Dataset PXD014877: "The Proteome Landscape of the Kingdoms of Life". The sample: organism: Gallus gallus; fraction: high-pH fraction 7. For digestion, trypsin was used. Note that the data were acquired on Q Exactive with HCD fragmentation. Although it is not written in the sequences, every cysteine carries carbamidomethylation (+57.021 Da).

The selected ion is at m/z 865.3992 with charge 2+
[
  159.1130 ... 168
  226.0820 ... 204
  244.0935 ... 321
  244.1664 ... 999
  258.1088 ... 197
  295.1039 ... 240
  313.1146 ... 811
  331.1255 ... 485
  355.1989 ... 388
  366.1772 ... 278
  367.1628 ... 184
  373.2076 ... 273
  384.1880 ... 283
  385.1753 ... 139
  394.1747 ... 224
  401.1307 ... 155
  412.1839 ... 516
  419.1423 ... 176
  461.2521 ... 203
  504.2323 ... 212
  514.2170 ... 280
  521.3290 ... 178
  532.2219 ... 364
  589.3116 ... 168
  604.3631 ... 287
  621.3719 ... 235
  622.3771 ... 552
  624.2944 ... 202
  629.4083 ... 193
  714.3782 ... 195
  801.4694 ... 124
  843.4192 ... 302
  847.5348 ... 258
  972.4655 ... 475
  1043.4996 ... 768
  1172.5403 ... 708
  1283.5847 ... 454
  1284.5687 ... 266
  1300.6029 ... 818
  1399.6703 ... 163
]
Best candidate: ENSVQEAEENNIEPK [confident, 99%]
Chemical formula: C70H112N20O31
Monoisotopic mass: 1728.7802 Da
Intensity explained: 60%
Bond coverage: 10 of 14
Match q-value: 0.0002
Precursor neutral mass: 1728.784 Da
Peptide ends: one end was not made by the enzyme
Order not fixed by the main ion series: E1-N2, N10-I12, P14-K15
What each peak is: {"226.0820": "b2-H2O", "244.0935": "b2", "244.1664": "y2", "258.1088": "internal-QE", "313.1146": "b3-H2O", "331.1255": "b3", "355.1989": "y3-H2O", "373.2076": "y3", "412.1839": "b4-H2O", "714.3782": "y6", "843.4192": "y7", "972.4655": "y8", "1043.4996": "y9", "1172.5403": "y10", "1283.5847": "y11-NH3", "1300.6029": "y11", "1399.6703": "y12"}